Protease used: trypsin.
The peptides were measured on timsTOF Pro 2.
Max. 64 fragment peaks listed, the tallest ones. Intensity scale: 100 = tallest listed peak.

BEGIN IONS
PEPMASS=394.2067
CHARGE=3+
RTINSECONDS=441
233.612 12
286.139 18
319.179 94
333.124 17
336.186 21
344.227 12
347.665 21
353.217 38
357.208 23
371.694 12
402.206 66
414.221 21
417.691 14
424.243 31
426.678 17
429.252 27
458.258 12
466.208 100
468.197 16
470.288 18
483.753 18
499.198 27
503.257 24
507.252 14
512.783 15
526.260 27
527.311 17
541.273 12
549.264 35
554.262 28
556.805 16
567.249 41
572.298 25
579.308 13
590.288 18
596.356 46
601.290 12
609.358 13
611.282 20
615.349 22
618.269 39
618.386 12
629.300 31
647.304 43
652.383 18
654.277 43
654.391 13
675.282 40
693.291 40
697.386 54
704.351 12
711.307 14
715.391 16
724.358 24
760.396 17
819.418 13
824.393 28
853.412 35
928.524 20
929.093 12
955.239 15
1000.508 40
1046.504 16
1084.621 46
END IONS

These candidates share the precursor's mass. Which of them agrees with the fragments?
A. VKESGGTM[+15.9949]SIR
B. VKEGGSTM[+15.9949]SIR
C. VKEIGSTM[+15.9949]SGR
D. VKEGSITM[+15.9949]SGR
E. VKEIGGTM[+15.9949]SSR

Final answer: C, VKEIGSTM[+15.9949]SGR.

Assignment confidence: 99%
Peak assignments:
ion	m/z
y4++	233.612
b3	357.208
y4-CH4SO	402.206
y4	466.208
b4	470.288
b5	527.311
y10++	541.273
y5	567.249
y7-CH4SO	647.304
y6	654.277
y7-H2O	693.291
b7-H2O	697.386
y7	711.307
b7	715.391
y8	824.393